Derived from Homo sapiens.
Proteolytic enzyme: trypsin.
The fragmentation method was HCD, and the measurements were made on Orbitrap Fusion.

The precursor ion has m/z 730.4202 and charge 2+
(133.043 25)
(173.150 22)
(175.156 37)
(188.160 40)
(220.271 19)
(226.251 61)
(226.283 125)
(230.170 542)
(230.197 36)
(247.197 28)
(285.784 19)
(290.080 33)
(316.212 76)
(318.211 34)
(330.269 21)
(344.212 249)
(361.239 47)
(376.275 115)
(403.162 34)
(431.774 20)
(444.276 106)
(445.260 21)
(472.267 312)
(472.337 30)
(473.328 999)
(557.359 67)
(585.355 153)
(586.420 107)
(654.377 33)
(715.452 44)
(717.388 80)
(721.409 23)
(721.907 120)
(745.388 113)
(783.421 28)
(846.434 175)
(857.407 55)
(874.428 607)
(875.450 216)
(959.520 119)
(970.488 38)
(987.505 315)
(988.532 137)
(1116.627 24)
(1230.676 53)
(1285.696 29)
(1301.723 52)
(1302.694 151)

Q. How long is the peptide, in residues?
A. Residues: 8.

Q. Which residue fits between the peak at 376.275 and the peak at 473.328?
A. Gap: 97.053 | Match: proline (P) | Residue mass: 97.053

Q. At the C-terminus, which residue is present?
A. K = lysine.

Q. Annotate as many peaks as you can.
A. y1 +K(tmt) (376.275) | y2 +P (473.328) | y4 +EI (715.452) | y7 +QLC(cam) (1116.627) | b1 +(tmt)-N (344.212) | b2 +Q (472.267) | b3 +L (585.355) | b4 +C(cam) (745.388) | b5 +E (874.428) | b6 +I (987.505) | b5-NH3 (857.407) | b6-NH3 (970.488) | a2 (444.276) | a3 (557.359) | a4 (717.388) | a5 (846.434) | a6 (959.520) | parent-H2O(2+) (721.409) | parent-NH3(2+) (721.907) | internal C(cam)E (290.080) | internal LC(cam)E (403.162) | Imm-C(cam) (133.043) | whole tag (230.170)

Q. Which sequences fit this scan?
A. (tmt)-NQLC(cam)EIPK(tmt), probability 0.99